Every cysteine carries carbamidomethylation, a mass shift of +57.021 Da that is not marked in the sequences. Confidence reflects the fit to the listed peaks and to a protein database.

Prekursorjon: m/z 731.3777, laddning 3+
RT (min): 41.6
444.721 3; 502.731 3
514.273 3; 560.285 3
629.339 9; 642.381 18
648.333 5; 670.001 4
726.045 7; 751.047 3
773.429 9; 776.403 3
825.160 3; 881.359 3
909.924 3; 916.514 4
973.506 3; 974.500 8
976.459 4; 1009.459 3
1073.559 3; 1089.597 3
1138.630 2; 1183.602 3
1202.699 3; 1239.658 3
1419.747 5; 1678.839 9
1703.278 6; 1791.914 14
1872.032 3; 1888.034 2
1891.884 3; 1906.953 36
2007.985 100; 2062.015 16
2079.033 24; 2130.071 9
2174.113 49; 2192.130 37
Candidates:
1) LATDLEEYGKVEAMPVLEGK, high, 90%
Modified residues: none
Molecular formula: C97H158N22O33S
Calculated mass: 2191.1082 Da
Intensity explained: 66%
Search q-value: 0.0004
Protein match: Translation initiation factor IF-3 (SAMN05444388_1033, A0A1M5KAY2)
Location: 81-100
Taxon: Flavobacterium johnsoniae
Order not shown by the fragments: E6-Y8, G9-V11, E12-A13, P15-K20
Fragment annotation:
y6: 642.381
y7: 773.429
y9: 973.506
y12^2: 629.339
y15: 1678.839
y16: 1791.914
y17: 1906.953
y18: 2007.985
y18^3: 670.001
y19: 2079.033
y12-18: 1239.658
y19-17: 2062.015
precursor: 2192.130

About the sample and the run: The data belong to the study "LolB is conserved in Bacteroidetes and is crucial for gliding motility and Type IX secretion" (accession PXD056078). Source species: Flavobacterium johnsoniae. Proteins were subjected to digestion with trypsin. Acquisition was done on timsTOF Pro.